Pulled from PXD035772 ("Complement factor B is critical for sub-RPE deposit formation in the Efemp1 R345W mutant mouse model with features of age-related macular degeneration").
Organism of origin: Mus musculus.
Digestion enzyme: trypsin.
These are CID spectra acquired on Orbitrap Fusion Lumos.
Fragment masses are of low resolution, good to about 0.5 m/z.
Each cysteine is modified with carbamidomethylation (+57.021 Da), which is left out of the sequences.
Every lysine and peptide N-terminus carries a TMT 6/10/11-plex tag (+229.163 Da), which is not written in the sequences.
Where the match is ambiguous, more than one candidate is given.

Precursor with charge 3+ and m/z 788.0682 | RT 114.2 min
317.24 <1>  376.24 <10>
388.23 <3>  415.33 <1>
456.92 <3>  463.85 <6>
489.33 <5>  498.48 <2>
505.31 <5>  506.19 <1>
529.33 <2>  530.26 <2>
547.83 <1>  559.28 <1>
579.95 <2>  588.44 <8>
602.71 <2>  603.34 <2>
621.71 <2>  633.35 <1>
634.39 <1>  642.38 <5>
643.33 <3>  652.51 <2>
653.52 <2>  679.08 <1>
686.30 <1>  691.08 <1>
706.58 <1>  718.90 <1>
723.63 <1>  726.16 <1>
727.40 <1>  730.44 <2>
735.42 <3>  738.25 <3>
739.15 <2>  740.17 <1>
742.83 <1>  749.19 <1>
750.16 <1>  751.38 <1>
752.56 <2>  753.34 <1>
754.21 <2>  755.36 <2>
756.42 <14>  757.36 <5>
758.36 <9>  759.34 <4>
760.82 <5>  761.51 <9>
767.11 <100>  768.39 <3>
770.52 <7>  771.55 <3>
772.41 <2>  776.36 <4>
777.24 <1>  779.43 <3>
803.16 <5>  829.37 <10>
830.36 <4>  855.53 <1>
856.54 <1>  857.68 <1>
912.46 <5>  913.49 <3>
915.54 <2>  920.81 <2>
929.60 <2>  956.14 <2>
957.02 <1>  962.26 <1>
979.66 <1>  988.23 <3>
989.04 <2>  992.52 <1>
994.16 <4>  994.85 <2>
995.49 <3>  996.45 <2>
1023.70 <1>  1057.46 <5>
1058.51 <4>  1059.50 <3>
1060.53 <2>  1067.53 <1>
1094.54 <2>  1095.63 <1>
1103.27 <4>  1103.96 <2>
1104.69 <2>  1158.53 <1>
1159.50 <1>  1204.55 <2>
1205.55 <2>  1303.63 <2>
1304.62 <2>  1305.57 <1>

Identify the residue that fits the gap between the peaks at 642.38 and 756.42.
The gap comes to 114.04. The residue that fits is asparagine (N), residue mass 114.04.

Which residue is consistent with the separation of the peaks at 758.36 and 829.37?
The step is 71.01; alanine (A) has residue mass 71.04 and matches it.

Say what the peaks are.
376.24 = y1+, 505.31 = y2+, 642.38 = y3+, 756.42 = y4+, 912.46 = y6+, 767.11 = y11++, 388.23 = b2+, 758.36 = b6+, 829.37 = b7+, 1057.46 = b9+, 529.33 = b9++, 929.60 = b16++, 994.16 = b17++, 506.19 = y2+ M+1, 757.36 = y4+ M+1, 759.34 = b6+ M+1, 830.36 = b7+ M+1, 913.49 = y6+ M+1, 1058.51 = b9+ M+1

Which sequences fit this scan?
SAPSADAPMFVM(+15.99)GVNHEK, confident

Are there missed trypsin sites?
No missed cleavages.

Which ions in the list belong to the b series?
b2, b6, b7, b9, b16 and b17.

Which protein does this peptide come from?
Glyceraldehyde-3-phosphate dehydrogenase (Gapdh, P16858), residues 120 to 137 (other genes whose proteins hold it: 3).